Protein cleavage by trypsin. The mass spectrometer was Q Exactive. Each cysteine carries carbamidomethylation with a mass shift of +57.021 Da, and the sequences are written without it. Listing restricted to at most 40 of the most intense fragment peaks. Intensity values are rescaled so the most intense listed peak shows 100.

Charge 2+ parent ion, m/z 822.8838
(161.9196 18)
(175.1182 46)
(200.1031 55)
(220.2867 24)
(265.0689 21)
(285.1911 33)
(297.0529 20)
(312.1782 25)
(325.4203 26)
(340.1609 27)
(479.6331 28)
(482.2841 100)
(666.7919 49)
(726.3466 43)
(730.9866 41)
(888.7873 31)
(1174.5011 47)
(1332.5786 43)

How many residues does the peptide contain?
15 residues in total.

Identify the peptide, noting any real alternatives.
AAGLSACCKEDAVHR
Confidence: 99%

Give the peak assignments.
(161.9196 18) none
(175.1182 46) y1
(200.1031 55) b3
(220.2867 24) none
(265.0689 21) none
(285.1911 33) none
(297.0529 20) none
(312.1782 25) y2
(325.4203 26) none
(340.1609 27) none
(479.6331 28) none
(482.2841 100) y4
(666.7919 49) y11 2+
(726.3466 43) y6
(730.9866 41) none
(888.7873 31) none
(1174.5011 47) y9
(1332.5786 43) y11

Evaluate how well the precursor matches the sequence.
The calculated m/z equals 822.8827; accordingly, the error equals +1.4 ppm.

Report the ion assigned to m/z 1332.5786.
m/z 1332.5786 = y11; the last 11 residues (SACCKEDAVHR), charge 1+.

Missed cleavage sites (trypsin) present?
1, after K9.

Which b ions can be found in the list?
b3.